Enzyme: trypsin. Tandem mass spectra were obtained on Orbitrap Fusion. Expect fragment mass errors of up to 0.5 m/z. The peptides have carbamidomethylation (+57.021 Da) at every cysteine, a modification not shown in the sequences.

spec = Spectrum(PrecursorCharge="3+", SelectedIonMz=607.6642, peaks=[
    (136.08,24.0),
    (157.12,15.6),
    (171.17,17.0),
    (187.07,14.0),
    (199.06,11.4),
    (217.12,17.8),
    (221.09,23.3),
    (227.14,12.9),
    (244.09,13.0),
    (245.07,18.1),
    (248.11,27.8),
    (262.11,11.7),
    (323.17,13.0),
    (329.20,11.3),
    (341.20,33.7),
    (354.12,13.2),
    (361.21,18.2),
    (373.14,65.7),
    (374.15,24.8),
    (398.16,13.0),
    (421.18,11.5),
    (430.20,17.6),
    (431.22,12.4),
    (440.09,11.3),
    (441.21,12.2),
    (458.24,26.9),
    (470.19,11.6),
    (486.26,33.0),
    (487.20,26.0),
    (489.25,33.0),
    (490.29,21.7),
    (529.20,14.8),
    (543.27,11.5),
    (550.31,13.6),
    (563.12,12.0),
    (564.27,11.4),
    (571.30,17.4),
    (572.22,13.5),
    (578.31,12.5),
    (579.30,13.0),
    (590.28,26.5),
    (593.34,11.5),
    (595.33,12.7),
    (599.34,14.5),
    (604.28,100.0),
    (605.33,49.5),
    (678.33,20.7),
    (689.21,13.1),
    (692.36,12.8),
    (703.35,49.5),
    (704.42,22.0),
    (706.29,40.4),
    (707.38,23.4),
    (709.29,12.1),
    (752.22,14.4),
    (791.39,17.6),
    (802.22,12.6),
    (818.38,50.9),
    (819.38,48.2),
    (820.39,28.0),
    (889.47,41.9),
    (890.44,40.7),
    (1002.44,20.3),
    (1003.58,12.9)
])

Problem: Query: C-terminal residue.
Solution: K, lysine.

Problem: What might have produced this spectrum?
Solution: YGLPFQLLADVDGAITK - 99%

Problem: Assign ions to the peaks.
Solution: 604.28 y6, 818.38 y8, 605.33 y6 iso1, 703.35 y7, 889.47 y9, 706.29 b6, 489.25 y5, 248.11 y2, 707.38 b6 iso1, 221.09 b2, 704.42 y7 iso1, 678.33 a6, 1002.44 y10, 361.21 y3, 245.07 y5++, 791.39 a7, 578.31 b5